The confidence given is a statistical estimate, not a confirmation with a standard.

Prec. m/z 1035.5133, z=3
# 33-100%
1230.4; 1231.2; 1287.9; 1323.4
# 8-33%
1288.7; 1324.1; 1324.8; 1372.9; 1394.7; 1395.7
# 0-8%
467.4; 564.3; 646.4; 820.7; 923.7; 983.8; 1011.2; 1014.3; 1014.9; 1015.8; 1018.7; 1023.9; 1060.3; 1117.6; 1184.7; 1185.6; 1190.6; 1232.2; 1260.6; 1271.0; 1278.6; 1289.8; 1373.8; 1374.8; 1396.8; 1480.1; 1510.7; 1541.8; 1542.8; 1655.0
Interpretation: GVGM(ox)VADPENPLVLSVLHASSTAYSFSPDK
Chance of being right: 90%
Elemental formula: C137H214N34O46S
Error: +0.3 ppm
Explained intensity: 50%
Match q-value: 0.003
Annotated peaks: [(1260.6, "y12"), (1510.7, "y14"), (1060.3, "y20^2"), (1230.4, "y23^2"), (820.7, "y23^3"), (1287.9, "y24^2"), (1323.4, "y25^2"), (1372.9, "y26^2"), (983.8, "y28^3"), (646.4, "b7"), (1480.1, "b29^2")]

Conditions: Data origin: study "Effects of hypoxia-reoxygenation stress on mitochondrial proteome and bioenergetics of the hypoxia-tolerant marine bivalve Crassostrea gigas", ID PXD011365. The sample derives from Magallana gigas. Recorded for this sample: material: gill mitochondria; extract: phosphoprotein-enriched mitochondrial proteins. The proteins were cleaved with trypsin. Low-resolution MS/MS; allow 0.5 m/z on fragment masses.